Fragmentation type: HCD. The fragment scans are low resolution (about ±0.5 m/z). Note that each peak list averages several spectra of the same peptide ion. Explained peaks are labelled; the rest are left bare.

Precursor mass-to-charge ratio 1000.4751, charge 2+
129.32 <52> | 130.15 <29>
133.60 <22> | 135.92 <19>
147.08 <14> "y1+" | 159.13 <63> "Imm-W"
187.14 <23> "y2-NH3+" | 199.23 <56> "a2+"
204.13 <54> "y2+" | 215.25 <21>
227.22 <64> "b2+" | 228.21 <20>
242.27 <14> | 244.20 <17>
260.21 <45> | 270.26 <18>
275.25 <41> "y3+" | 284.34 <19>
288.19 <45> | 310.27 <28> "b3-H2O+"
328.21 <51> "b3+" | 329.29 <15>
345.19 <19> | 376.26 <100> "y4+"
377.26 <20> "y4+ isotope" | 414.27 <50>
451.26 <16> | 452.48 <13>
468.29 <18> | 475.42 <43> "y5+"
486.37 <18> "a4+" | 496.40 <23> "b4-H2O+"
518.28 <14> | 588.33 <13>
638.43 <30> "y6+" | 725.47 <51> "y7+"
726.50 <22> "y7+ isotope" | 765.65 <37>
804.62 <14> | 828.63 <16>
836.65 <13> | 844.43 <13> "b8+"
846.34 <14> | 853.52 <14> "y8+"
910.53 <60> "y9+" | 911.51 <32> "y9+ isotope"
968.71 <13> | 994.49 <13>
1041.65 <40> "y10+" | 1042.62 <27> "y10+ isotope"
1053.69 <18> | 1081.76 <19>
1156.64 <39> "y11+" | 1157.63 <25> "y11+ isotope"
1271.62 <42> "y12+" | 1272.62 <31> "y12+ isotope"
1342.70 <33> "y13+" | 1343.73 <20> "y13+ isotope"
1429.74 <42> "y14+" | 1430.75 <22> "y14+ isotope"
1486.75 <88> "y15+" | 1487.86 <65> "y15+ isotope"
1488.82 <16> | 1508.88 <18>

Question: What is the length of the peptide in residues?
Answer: Residues: 19.

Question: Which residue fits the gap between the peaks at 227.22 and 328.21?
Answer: Between the peaks lies a gap of 100.99, matching threonine (T), for which the residue mass is 101.05.

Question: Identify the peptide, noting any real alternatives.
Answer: LLTWGSADDMGQSYVTAGK
Confidence in the match: high

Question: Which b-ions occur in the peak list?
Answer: b2, b3 and b8.

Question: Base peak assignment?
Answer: m/z: 376.26 | Ion: y4+ | Description: the last 4 residues (TAGK), charge 1+